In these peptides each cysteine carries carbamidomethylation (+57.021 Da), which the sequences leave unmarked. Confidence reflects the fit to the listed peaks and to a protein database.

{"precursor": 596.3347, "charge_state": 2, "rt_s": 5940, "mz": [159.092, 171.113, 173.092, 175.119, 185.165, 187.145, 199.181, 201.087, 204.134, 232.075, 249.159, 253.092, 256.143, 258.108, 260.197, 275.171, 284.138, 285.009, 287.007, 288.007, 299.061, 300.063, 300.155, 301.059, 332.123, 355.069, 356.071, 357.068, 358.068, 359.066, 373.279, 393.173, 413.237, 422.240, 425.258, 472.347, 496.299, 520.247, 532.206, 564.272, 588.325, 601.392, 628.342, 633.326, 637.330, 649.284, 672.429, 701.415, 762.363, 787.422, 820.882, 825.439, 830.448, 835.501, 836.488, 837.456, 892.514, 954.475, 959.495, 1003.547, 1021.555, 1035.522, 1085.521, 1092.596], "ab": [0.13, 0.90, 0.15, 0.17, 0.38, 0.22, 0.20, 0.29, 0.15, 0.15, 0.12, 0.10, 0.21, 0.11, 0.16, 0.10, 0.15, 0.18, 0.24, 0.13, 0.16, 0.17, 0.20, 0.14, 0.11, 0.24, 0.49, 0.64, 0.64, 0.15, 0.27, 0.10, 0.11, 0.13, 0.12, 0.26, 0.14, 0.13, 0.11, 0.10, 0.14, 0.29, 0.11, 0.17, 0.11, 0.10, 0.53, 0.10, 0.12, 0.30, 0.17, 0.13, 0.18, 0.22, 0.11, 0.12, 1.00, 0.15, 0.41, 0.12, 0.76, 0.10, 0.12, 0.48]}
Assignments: 171.113 = b2; 258.108 = int(AEG); 260.197 = y2; 300.155 = b3; 373.279 = y3; 413.237 = int(AEVL); 472.347 = y4; 601.392 = y5; 672.429 = y6; 892.514 = y8; 1003.547 = y9-H2O; 1021.555 = y9; 1092.596 = y10
Assignment: VAEGYAEVLLK (confident)
PTMs: none | Chemical formula: C55H90N12O17 | Calculated monoisotopic mass: 1190.6547 Da | Bonds covered: 8 of 10 | Protein: Methylthioribose-1-phosphate isomerase (mtnA, O67879) | Location: 20-30 | Neutral mass: 1190.655 Da

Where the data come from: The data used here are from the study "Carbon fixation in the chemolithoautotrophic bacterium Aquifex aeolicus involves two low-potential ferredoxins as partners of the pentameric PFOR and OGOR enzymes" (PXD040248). Sample origin: Aquifex aeolicus. Sample conditions: strain: VF5; material: cells; medium: SME mineral medium with H2/CO2 and thiosulfate; time: late exponential phase; extract: soluble fraction. Protease used: trypsin. Instrument: Q Exactive; fragmentation: HCD.